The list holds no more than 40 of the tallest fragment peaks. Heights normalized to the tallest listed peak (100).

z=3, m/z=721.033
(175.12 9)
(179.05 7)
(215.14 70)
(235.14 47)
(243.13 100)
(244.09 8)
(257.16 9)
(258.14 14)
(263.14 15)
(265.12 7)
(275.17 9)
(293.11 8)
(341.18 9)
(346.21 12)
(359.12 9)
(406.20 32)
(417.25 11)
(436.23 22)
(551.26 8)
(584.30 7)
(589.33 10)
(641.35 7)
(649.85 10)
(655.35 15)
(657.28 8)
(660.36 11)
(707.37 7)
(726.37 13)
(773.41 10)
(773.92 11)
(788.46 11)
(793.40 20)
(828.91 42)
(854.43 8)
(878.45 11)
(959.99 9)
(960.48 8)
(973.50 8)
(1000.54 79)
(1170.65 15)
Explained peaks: {"a(2)": 215.14, "int(YV-CO)": 235.14, "b(2)": 243.13, "int(DQ)": 244.09, "y(2)-H2O": 257.16, "y(2)-NH3": 258.14, "int(YV)": 263.14, "int(EY-CO)": 265.12, "y(2)": 275.17, "int(EY)": 293.11, "int(PDK)": 341.18, "y(3)": 346.21, "int(DDQ)": 359.12, "b(3)": 406.20, "y(4)": 417.25, "int(PDKATA)": 584.30, "y(6)": 589.33, "y(13)-NH3(2+)": 641.35, "y(13)(2+)": 649.85, "y(7)": 660.36, "y(14)(2+)": 707.37, "y(8)": 788.46, "y(16)(2+)": 793.40, "y(17)(2+)": 828.91, "y(18)(2+)": 878.45, "y(19)(2+)": 959.99, "y(10)": 1000.54, "y(12)": 1170.65}
Possible identities:
1. LEYVAGDDQGLPDKATAAAQK | 99%
Elemental formula: C93H149N25O34; Share of listed intensity explained: 83%; Bond coverage: 14 of 20; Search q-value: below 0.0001; Order taken from the database: L1-E2, G6-D7, G10-L11, P12-D13, T16-A17, Q20-K21

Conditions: Origin (species): Streptomyces peucetius subsp. caesius. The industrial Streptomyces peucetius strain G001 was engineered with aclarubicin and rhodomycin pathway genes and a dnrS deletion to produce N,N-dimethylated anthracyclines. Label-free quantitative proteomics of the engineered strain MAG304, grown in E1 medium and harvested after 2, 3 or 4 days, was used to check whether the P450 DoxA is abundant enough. Proteins were proteolysed with trypsin. Spectra were recorded on Q Exactive HF using HCD fragmentation.